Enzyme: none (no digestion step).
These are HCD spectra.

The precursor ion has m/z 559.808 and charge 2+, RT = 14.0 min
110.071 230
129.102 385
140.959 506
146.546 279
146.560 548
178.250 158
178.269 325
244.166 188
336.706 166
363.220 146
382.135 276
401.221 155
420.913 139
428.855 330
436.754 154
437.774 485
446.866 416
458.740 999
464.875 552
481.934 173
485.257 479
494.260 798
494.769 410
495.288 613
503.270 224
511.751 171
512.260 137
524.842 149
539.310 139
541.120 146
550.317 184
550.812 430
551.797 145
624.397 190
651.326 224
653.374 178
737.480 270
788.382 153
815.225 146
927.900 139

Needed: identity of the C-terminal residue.
Leucine or isoleucine, symbol L/I.

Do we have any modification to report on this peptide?
None.

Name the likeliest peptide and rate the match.
DEHLRHKAL
Confidence: 99%

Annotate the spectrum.
imm H (110.07); b_3 (382.14); y_7^2 (437.77); b_7^2 (458.74); b_8-18^2 (485.26); b_8^2 (494.26); y_5 (624.40); b_5 (651.33); y_6 (737.48); b_6 (788.38)

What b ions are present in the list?
b3, b5, b6, b7 and b8.